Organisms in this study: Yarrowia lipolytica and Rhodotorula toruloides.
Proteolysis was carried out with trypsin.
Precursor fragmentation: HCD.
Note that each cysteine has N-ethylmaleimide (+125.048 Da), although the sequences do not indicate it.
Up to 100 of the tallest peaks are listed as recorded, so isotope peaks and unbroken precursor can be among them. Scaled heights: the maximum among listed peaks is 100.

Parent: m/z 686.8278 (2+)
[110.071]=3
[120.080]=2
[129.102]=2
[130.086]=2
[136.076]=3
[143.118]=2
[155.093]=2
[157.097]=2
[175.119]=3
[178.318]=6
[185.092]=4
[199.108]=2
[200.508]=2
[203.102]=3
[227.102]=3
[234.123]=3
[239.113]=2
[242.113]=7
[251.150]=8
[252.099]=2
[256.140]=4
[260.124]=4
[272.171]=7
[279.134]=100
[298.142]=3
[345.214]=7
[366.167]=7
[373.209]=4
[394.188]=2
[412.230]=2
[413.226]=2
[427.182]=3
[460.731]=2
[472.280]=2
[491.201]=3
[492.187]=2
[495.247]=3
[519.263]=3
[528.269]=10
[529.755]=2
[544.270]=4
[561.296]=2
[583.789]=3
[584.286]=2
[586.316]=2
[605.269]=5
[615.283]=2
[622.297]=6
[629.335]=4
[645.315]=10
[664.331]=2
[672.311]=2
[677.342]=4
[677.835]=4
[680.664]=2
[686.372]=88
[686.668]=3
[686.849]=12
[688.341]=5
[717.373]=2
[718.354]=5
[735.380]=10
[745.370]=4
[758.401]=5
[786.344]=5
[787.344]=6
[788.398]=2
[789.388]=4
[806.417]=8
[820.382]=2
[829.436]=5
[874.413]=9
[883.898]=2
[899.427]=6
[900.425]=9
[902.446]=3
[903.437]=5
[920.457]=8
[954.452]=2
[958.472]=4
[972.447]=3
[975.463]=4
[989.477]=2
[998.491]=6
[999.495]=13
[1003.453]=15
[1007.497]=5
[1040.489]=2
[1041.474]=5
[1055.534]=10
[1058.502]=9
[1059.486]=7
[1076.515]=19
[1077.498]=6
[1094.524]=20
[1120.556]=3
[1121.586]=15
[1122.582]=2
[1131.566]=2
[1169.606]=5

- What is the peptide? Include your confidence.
  1. QQHDLLANSSPY: 99%

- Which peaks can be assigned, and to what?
  110.071,immonium H
136.076,immonium Y
157.097,int SP-CO
185.092,int SP
239.113,b2-H2O
279.134,y2
366.167,y3
394.188,b3
460.731,b8^2
491.201,b4-H2O
492.187,b4-NH3
495.247,b9-H2O^2
605.269,b5-NH3
622.297,b5
717.373,b6-H2O
718.354,b6-NH3
735.380,b6
788.398,b7-H2O
789.388,b7-NH3
806.417,b7
902.446,b8-H2O
903.437,b8-NH3
920.457,b8
989.477,b9-H2O
1007.497,b9
1076.515,b10-H2O
1077.498,b10-NH3
1094.524,b10

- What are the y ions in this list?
  y2 and y3.